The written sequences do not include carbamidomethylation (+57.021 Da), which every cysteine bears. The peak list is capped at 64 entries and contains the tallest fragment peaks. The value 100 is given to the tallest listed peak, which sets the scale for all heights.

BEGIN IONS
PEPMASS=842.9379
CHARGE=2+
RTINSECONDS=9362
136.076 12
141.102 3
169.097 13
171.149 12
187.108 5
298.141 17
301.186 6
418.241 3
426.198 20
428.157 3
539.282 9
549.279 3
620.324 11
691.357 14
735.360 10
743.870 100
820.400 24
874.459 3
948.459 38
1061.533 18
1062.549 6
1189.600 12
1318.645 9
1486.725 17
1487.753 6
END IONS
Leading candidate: VVPAEQLQEAAMTAAR (0.99)
Modified residues: none
Chemical formula: C71H121N21O24S
Theoretical neutral mass: 1683.8614 Da
Error: -0.1 ppm
Intensity explained: 89%
Bond coverage: 10 of 15
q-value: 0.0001
Protein's organism: Pseudomonas putida
Order not fixed by the main ion series: P3-A4, T13-R16
Identified fragments: 141.102: PA-CO internal, 169.097: PA internal, 171.149: a2, 298.141: PAE internal, 418.241: y4, 426.198: PAEQ internal, 539.282: PAEQL internal, 549.279: y5, 620.324: y6, 691.357: y7, 735.360: y14-NH3^2+, 743.870: y14^2+, 820.400: y8, 948.459: y9, 1061.533: y10, 1189.600: y11, 1318.645: y12, 1486.725: y14

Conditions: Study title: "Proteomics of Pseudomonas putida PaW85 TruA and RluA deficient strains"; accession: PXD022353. The sample analysed here came from Pseudomonas putida KT2440. The sample: strain: PaW85 (KT2440 isogenic); material: whole cells; genotype: truA deletion; medium: M9 glucose + casamino acids; time: mid-log phase. Digested with trypsin. Run on LTQ Orbitrap XL.